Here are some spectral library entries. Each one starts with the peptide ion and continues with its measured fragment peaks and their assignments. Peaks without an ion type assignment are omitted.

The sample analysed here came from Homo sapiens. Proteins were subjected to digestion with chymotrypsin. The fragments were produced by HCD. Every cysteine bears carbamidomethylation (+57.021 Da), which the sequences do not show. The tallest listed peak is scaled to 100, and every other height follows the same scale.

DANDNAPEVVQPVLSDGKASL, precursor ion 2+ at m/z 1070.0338
187.072 4 b2
227.103 6 internal PE
230.078 6 internal ND
301.115 9 b3
326.172 13 internal PEV
344.121 5 internal NDN
398.132 4 b4-18
415.159 7 internal ANDN
416.143 10 b4
425.241 11 internal PEVV
475.289 13 y5
513.159 14 b5-17
530.186 10 b5
553.300 20 internal PEVVQ
572.306 4 y6-18
583.213 9 b6-18
584.197 37 b6-17
590.316 11 y6
601.223 66 b6
659.338 5 y7-18
677.348 34 y7
769.927 10 y15^2
770.429 10 y15^2 isotope
790.433 26 y8
810.293 4 b8-17
909.363 10 b9-17
926.388 10 b9
968.544 7 y10-18
986.554 99 y10
1008.432 10 b10-17
1025.457 12 b10
1096.603 9 y11-18
1097.589 31 y11-17
1114.613 20 y11
1136.492 6 b11-17
1153.515 8 b11
1213.682 25 y12
1312.751 11 y13
1441.794 4 y14
1520.836 6 y15-18
1521.833 7 y15-17
1538.846 100 y15
1609.883 10 y16
Estimated confidence: 99%

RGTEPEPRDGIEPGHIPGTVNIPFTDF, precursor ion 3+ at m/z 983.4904
166.087 5 y1
217.083 5 internal TD
217.134 6 internal PF-28
227.103 3 internal EP
245.129 9 internal PF
346.178 10 internal PFT
382.163 7 y3
444.222 6 b4
461.205 18 internal PFTD
469.243 5 internal PGTVN
519.754 3 b9^2
529.232 3 y4
582.327 13 internal PGTVNI
608.274 9 y5-18
626.285 83 y5
669.329 14 b12^2
670.319 16 b6
739.369 5 y6
814.896 22 b15^2
871.438 82 b16^2
977.491 4 precursor-18^3
998.999 4 b19^2
1038.500 5 b9
1048.535 10 b20^2
1097.043 4 b21-17^2
1105.556 36 b21^2
1140.087 8 y21^2
1153.589 7 b22-17^2
1162.097 100 b22^2
1207.604 23 y11
1284.159 6 b24^2
1337.653 3 b12
Estimated confidence: 99%

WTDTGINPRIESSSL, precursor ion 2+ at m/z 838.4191
159.092 65 immonium W
175.072 6 internal SS
201.124 5 y2-18
217.083 7 internal TD
219.135 23 y2
228.135 11 internal IN
260.140 20 a2
288.136 29 b2
306.167 4 y3
318.131 4 internal TDT
375.153 4 internal TDTG
385.153 8 b3-18
393.200 4 y4
403.163 14 b3
486.201 4 b4-18
504.211 9 b4
543.223 4 b5-18
561.233 9 b5
646.323 9 a6
656.307 7 b6-18
674.318 11 b6
763.869 4 b14-18^2
770.350 4 b7-18
771.336 5 b7-17
788.361 9 b7
791.430 6 y7
829.416 8 precursor-18^2
870.472 5 y8-18
888.483 98 y8
984.515 6 y9-18
985.505 5 y9-17
1002.526 100 y9
1041.520 6 b9
1115.610 25 y10
1154.605 6 b10
1172.632 60 y11
1266.618 4 b11-17
1273.680 40 y12
1283.644 12 b11
1370.687 9 b12
1388.708 76 y13
1457.707 5 b13
1471.745 4 y14-18
1489.755 28 y14
Estimated confidence: 99%

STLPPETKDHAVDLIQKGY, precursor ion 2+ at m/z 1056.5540
189.087 5 b2
257.161 8 internal QK
284.161 16 b3-18
324.156 4 internal PPE
367.199 27 y3
477.247 6 y4-18
478.231 8 y4-17
495.258 16 y4
553.300 5 internal PPETK
608.343 5 y5
668.327 5 internal PPETKD
696.346 5 b13^2
721.427 10 y6
752.888 6 b14^2
809.430 4 b15^2
836.454 6 y7
873.462 8 b16^2
896.968 10 y16-18^2
897.467 12 y16-17^2
905.973 100 y16^2
937.508 12 b17^2
957.513 4 b18-17^2
962.516 8 y17^2
966.018 11 b18^2
969.491 6 b9
1047.550 9 precursor-18^2
1048.050 15 precursor-17^2
1106.551 6 b10
1143.620 9 y10
1177.589 4 b11
1258.647 5 y11
1276.657 7 b12
1391.685 11 b13
1487.787 5 y13
1504.766 8 b14
1617.852 23 b15
1713.886 13 y15
1745.913 10 b16
1810.938 11 y16
Estimated confidence: 99%